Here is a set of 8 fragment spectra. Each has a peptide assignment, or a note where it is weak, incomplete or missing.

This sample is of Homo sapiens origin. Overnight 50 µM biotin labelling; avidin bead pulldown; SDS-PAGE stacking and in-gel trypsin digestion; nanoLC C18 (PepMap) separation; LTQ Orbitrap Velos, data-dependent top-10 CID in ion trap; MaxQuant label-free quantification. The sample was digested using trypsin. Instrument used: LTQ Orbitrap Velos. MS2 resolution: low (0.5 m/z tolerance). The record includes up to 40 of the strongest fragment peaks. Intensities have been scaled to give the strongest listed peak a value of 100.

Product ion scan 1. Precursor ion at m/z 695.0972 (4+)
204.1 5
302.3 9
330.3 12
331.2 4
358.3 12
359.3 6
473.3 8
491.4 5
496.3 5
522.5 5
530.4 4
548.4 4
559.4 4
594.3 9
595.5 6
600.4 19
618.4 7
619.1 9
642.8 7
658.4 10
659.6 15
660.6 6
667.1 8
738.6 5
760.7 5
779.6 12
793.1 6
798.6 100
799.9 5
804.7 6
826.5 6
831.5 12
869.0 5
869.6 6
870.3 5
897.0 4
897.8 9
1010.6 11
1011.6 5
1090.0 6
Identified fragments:
- 600.4: y6
- 826.5: y8 +PE
- 1010.6: y10 +PS
- 618.4: y12++ +PK
- 869.0: y16++
- 760.7: y21+++
- 779.6: y22+++ +G
- 831.5: y24+++ +VG
- 642.8: b14++
- 738.6: y14-H2O++
- 798.6: y23+++ or b10
- 1011.6: y10 isotope
Putative peptide: NGGGVGGGELDKKDQ(+0.98)EPKPSPEPAAVSR (prob. 0.60); else N(+0.98)GGGVGGGELDKKDQEPKPSPEPAAVSR (prob. 0.20)
Positional isomers that this scan does not fully resolve.

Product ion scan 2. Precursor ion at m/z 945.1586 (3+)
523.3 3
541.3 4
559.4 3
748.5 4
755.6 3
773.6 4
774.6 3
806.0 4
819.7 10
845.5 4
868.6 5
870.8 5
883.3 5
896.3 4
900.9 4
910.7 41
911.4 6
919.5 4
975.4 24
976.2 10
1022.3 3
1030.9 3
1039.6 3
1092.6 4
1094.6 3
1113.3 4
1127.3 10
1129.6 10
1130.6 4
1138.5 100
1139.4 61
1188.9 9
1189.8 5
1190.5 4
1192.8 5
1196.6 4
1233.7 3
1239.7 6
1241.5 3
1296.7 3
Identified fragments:
- 748.5: y8
- 1092.6: y11 +TQN(+0.98)
- 819.7: y16++
- 975.4: y19++ +PLT
- 1138.5: y22++ +PTQ
- 1188.9: y23++ +T
- 559.4: b5
- 1196.6: b11
- 845.5: y9-H2O
- 1129.6: y22-H2O++ or y22-NH3++
Putative peptide: LENTTPTQPLTPLHVVTQN(+0.98)GAEASSVK (prob. 0.55)

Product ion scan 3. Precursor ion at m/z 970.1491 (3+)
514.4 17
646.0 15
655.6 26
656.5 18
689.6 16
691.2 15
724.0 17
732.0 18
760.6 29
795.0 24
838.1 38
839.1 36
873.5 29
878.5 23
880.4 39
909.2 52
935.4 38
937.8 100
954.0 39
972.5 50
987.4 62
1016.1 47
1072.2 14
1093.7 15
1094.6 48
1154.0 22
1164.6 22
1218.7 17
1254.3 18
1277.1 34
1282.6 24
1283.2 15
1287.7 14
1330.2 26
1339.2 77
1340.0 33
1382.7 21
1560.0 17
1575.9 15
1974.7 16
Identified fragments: no ion series assigned
Putative peptide: no reliable match

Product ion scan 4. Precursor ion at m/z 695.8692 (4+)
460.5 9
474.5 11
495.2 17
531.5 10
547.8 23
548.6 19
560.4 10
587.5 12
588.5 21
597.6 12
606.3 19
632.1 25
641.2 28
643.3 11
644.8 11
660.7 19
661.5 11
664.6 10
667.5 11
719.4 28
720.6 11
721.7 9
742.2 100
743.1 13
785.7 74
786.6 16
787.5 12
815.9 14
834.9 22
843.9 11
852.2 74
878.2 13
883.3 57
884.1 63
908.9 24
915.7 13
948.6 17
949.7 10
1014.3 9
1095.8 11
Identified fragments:
- 606.3: y5
- 719.4: y6 +L
- 742.2: y13++
- 495.2: y13+++
- 785.7: y14++ +S
- 834.9: y15++ +V
- 852.2: y23+++
- 908.9: y16++ or b17-NH3++
- 948.6: y8 or b9-NH3
- 720.6: y6 isotope
Putative peptide: QVAVRPQSVFVSPPPKDNN(+0.98)LSC(+57.02)ALR (prob. 0.50); else QVAVRPQSVFVSPPPKDN(+0.98)NLSC(+57.02)ALR (prob. 0.30)
Positional isomers that this scan does not fully resolve.

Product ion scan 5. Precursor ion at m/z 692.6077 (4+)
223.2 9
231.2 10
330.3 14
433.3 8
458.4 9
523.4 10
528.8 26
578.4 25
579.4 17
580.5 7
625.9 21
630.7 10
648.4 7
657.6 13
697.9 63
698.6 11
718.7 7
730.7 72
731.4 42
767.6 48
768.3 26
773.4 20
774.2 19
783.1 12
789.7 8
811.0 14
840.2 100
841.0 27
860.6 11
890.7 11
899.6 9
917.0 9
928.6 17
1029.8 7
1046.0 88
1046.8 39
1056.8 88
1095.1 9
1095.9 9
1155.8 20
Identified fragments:
- 783.1: y12++
- 1046.0: y17++
- 1095.1: y18++ +V
- 730.7: y18+++
- 773.4: y19+++ +Q
- 811.0: y20+++ +L
- 840.2: y21+++ +S
- 433.3: b4-H2O
- 718.7: b13-H2O++
- 223.2: a2
Putative peptide: SYSLQVPSDILHLPVELH(+57.02)DFSWK (prob. 0.15); else SYSLQVPSDILHLPVE(+57.02)LHDFSWK (prob. 0.05); else SYSLQVPSDILHLPVELHD(+57.02)FSWK (prob. 0.05)
Positional isomers that this scan does not fully resolve.

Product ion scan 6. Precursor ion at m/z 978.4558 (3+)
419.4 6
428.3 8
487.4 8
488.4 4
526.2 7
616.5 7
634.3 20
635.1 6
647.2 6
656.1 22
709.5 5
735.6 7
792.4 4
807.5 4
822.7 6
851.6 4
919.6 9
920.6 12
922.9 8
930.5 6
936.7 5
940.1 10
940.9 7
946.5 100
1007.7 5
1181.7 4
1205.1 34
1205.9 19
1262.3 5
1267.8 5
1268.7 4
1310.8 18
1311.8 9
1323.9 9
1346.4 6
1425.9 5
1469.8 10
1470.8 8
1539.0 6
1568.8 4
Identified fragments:
- 487.4: y4
- 616.5: y5 +E
- 919.6: y8 +SSE
- 1469.8: y13
- 735.6: y13++
- 1568.8: y14 +V
- 922.9: y17++ +STS
- 1007.7: y19++ +GL
- 1205.1: y23++
- 1262.3: y24++ +D
- 526.2: b4
- 807.5: b7 +PAL
- 920.6: b8 +I
- 428.3: b4-H3PO4
- 709.5: b7-H3PO4
- 822.7: b8-H3PO4
- 634.3: b13-H3PO4++ or y11++
- 1470.8: y13 isotope
Putative peptide: RS(+79.97)SDPALIGLSTSVSDSNFSSEEPSRK (prob. 0.55); else RSS(+79.97)DPALIGLSTSVSDSNFSSEEPSRK (prob. 0.30)
Positional isomers that this scan does not fully resolve.

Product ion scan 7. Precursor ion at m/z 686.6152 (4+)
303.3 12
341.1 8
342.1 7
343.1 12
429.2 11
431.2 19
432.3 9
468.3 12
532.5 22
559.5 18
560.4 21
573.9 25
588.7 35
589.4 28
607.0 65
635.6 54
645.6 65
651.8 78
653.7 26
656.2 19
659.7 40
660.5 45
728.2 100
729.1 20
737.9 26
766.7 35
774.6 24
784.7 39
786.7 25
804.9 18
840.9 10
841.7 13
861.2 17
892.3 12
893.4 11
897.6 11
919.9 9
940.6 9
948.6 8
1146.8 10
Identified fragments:
- 607.0: y10++
- 635.6: y11++ +G
- 728.2: y13++ +GQ
- 784.7: y14++ +L
- 840.9: y15++ +L
- 897.6: y16++ +I
- 532.5: b11++
- 588.7: b12++ +L
- 645.6: b13++ +L
- 737.9: b15++ +GQ
- 766.7: b16++ +G
Putative peptide: GALRPGN(+0.98)GPEILLGQGPPQQPPQQHR (prob. 0.35)

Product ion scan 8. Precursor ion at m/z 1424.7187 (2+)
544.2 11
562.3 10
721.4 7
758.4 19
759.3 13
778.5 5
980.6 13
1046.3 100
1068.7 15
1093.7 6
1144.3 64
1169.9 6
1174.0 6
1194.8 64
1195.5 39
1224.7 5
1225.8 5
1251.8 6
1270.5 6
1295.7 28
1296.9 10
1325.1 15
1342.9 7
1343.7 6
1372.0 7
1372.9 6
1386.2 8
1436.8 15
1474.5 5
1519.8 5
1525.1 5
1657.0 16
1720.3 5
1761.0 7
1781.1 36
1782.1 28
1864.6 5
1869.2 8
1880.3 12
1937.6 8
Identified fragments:
- 721.4: y7
- 980.6: y9 +MQ
- 1093.7: y10 +L
- 1224.7: y11 +M
- 1295.7: y12 +A
- 1781.1: y17
- 1880.3: y18 +V
- 1046.3: y21++ +PGG
- 1144.3: y23++ +PV
- 1325.1: y26++ +FIT
- 562.3: b5
- 758.4: b7 +PV
- 1068.7: b11
- 1869.2: b19
- 544.2: b5-H2O
- 1436.8: b15-H2O
- 1194.8: y24++ or a13
- 1782.1: y17 isotope
Putative peptide: (+42.01)-ASFITPVPGGVGPMTVAMLMQSTVESAK (prob. 0.35)